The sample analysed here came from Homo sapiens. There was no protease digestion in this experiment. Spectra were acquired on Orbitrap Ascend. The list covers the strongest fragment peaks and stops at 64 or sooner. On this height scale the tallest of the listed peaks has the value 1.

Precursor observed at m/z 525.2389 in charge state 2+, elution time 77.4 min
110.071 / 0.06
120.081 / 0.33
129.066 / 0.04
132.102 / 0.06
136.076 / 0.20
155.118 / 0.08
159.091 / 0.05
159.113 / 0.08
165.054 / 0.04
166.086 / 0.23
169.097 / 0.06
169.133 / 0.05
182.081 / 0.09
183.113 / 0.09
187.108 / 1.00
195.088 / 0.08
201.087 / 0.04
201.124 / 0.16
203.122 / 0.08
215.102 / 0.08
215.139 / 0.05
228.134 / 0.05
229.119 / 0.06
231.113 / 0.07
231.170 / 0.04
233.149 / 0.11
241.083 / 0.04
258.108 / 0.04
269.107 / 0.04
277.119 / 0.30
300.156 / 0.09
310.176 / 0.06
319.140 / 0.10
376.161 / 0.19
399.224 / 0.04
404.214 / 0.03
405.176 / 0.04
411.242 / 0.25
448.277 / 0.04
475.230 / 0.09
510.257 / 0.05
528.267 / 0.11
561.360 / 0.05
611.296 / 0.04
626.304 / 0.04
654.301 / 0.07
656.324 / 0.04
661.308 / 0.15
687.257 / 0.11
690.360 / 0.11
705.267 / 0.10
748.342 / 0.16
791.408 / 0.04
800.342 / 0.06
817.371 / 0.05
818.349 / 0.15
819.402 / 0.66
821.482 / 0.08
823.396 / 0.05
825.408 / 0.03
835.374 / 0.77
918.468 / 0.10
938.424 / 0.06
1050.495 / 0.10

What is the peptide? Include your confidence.
DVSSWVGHY, confident

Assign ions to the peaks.
182.081 [y1] | 319.140 [y2] | 376.161 [y3] | 475.230 [y4] | 661.308 [y5] | 748.342 [y6] | 835.374 [y7] | 215.102 [b2] | 187.108 [a2] | 110.071 [imm. H] | 136.076 [imm. Y] | 159.091 [imm. W]

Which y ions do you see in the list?
y1, y2, y3, y4, y5, y6 and y7.

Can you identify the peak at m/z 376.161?
Peak m/z 376.161 -> y3: the last 3 residues (GHY), charge 1+.

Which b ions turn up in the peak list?
b2.